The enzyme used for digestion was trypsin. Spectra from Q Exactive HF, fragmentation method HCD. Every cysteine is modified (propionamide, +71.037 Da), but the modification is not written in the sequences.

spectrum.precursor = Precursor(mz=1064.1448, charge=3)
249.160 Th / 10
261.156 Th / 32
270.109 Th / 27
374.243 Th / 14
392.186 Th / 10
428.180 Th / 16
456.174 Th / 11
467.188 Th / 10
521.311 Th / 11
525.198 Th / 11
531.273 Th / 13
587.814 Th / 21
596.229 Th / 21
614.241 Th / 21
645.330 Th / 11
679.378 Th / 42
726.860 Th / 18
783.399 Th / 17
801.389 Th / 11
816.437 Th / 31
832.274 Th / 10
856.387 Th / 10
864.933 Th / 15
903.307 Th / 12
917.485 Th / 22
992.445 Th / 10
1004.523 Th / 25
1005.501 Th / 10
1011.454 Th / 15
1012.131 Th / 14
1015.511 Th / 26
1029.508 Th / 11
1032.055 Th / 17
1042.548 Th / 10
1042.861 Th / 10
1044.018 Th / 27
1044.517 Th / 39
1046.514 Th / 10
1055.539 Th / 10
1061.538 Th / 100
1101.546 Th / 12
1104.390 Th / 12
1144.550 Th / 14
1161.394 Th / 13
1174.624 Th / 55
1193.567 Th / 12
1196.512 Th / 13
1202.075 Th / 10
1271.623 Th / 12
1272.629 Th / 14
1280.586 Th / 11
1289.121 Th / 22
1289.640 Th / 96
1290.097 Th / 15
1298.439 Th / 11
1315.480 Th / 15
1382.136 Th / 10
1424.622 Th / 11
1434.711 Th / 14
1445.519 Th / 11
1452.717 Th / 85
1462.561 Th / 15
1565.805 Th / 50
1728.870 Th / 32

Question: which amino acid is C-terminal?
K (lysine).

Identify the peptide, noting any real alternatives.
ASGPDGECDSNGPGFYLYDLGSTHGTFLNK
Estimated probability: 99%

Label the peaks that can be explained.
m/z 261.156: y2
m/z 270.109: GPD internal
m/z 374.243: y3
m/z 428.180: b5
m/z 467.188: b6-H2O
m/z 521.311: y4
m/z 531.273: y10²⁺
m/z 587.814: y11²⁺
m/z 596.229: b7-H2O
m/z 614.241: b7
m/z 645.330: y12²⁺
m/z 679.378: y6
m/z 726.860: y13²⁺
m/z 783.399: y14²⁺
m/z 816.437: y7
m/z 864.933: y15²⁺
m/z 903.307: b9
m/z 917.485: y8
m/z 992.445: y27³⁺
m/z 1004.523: y9
m/z 1011.454: y28³⁺
m/z 1015.511: y18²⁺
m/z 1044.018: y19²⁺
m/z 1044.517: y10-NH3
m/z 1061.538: y10
m/z 1104.390: b11
m/z 1144.550: y21²⁺
m/z 1161.394: b12
m/z 1174.624: y11
m/z 1193.567: y22-NH3²⁺
m/z 1202.075: y22²⁺
m/z 1271.623: y12-H2O
m/z 1272.629: y12-NH3
m/z 1280.586: y23-NH3²⁺
m/z 1289.640: y12
m/z 1298.439: b14-NH3
m/z 1315.480: b14
m/z 1382.136: y25²⁺
m/z 1434.711: y13-H2O
m/z 1445.519: b15-NH3
m/z 1452.717: y13
m/z 1462.561: b15
m/z 1565.805: y14
m/z 1728.870: y15